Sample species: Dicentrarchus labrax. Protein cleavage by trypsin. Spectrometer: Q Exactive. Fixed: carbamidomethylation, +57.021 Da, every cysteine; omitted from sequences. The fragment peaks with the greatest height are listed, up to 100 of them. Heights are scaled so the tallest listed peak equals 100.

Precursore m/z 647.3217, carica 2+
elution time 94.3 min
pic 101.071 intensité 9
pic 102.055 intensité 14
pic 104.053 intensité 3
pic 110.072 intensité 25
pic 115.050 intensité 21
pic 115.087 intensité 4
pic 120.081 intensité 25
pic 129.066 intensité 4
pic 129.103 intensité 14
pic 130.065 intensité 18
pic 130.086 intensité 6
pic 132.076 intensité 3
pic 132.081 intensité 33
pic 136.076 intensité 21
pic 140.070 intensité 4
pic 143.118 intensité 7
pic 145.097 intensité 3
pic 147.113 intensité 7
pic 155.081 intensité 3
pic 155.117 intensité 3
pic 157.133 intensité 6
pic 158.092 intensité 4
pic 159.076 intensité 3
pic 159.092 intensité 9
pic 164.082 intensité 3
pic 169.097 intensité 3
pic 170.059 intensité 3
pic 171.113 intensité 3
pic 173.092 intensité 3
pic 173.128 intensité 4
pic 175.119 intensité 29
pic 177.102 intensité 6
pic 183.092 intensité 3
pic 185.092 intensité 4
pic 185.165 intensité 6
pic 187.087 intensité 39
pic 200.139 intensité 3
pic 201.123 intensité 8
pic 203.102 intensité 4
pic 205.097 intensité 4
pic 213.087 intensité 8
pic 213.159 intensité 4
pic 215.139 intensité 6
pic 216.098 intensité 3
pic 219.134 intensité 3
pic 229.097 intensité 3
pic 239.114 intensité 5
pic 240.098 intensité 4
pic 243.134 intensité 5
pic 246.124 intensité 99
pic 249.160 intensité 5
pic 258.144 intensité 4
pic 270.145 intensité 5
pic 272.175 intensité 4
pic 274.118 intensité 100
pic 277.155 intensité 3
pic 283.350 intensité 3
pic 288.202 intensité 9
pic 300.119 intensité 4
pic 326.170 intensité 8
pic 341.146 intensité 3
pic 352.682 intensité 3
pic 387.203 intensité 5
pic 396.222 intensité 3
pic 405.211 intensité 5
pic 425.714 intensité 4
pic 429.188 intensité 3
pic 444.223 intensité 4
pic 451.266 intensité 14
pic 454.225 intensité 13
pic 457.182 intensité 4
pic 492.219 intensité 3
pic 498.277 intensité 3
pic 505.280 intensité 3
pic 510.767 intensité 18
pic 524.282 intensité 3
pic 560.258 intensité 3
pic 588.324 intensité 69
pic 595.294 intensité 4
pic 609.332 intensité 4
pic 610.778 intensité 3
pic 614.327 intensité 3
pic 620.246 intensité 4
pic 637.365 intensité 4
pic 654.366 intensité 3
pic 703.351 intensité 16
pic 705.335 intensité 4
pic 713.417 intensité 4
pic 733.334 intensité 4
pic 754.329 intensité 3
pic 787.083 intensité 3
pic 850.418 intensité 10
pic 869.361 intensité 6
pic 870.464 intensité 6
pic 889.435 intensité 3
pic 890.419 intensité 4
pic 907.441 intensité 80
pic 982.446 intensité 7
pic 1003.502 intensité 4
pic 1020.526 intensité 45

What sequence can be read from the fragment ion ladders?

A neutral mass of 1292.629 Da follows from the precursor at m/z 647.3217 with charge 2+.

Starting from water plus a proton (19.018), the y series reads from the C-terminus:
y1 175.119: +156.101 = R
y2 288.202: +113.083 = L/I
y3 451.266: +163.064 = Y
y4 588.324: +137.058 = H
y5 703.351: +115.027 = D
y6 850.418: +147.067 = F
y7 907.441: +57.023 = G
y8 1020.526: +113.085 = L/I
End of the y ladder to MH+: 273.11 = a mass that would fit C(+57.02) + L/I, or S + W

Stepping through the b ions from the N-terminus, beginning from a proton (1.007):
b2 274.118: +273.111 = a mass that would fit C(+57.02) + L/I, or S + W
b3 387.203: +113.085 = L/I
b4 444.223: +57.020 = G

Reading, N- to C-terminus: [273.111 Da]LGFDHYLR (unresolved stretches are given as masses). L stands for leucine or isoleucine, which have the same mass.

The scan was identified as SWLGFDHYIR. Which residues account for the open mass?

The gap of 273.111 is SW, calculated 273.111.
Calculated mass 1292.630 Da; observed 1292.629 Da.

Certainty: 99%
Assigned peaks: {"y1": 175.119, "y2": 288.202, "y3": 451.266, "y4": 588.324, "y5": 703.351, "y6": 850.418, "y6 2+": 425.714, "y7": 907.441, "y7 2+": 454.225, "y8": 1020.526, "y8 2+": 510.767, "b2": 274.118, "b3": 387.203, "b4": 444.223, "y1-NH3": 158.092, "y7-H2O": 889.435, "y7-NH3": 890.419, "y8-NH3": 1003.502, "y9-NH3 2+": 595.294, "a2": 246.124, "internal LG-CO": 143.118, "internal LG": 171.113, "internal GF-CO": 177.102, "internal GF": 205.097, "internal YI-CO": 249.160, "internal YI": 277.155, "internal GFDH": 457.182, "immonium H": 110.072, "immonium F": 120.081, "immonium Y": 136.076, "immonium W": 159.092}